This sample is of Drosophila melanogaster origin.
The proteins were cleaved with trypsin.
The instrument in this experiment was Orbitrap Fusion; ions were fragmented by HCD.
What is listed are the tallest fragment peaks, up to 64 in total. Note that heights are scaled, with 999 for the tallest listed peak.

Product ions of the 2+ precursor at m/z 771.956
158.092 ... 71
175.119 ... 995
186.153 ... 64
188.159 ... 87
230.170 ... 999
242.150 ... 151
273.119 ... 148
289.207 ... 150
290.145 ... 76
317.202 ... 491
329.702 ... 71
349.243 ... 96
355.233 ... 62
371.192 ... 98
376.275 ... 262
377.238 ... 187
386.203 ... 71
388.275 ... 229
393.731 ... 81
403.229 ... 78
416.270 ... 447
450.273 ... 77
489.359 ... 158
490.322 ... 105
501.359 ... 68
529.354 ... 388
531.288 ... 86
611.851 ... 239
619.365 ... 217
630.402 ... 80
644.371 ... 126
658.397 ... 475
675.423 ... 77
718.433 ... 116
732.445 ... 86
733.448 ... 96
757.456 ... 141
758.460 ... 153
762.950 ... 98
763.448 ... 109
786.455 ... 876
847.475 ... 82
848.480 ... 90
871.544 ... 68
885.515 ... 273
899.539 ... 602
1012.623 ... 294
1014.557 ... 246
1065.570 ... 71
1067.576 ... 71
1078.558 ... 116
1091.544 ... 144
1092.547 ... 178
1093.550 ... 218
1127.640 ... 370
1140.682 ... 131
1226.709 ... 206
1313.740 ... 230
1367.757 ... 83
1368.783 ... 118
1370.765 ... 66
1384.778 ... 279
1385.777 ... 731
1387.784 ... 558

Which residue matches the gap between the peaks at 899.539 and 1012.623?
Observed difference: 113.084. Matching residue: leucine or isoleucine (L/I). Residue mass: 113.084.

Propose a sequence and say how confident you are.
[+229.1629]-SVLEQLLQIDR (prob. 99%)

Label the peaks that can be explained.
y1-NH3 at 158.092 | y1 at 175.119 | tag ion at 230.170 | QL internal at 242.150 | y2-NH3 at 273.119 | a1 at 289.207 | y2 at 290.145 | b1 at 317.202 | QLL internal at 355.233 | LEQ internal at 371.192 | y3-NH3 at 386.203 | a2 at 388.275 | y3 at 403.229 | b2 at 416.270 | a3 at 501.359 | b3 at 529.354 | y4 at 531.288 | a4 at 630.402 | y5 at 644.371 | b4 at 658.397 | y6 at 757.456 | a5 at 758.460 | precursor-H2O 2+ at 762.950 | precursor-NH3 2+ at 763.448 | b5 at 786.455 | a6 at 871.544 | y7 at 885.515 | b6 at 899.539 | b7 at 1012.623 | y8 at 1014.557 | y9 at 1127.640 | b8 at 1140.682 | y10 at 1226.709 | b10 at 1368.783

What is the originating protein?
Probable cytochrome P450 12c1, mitochondrial (Cyp12c1, Q9VVR9), residues 300 to 310.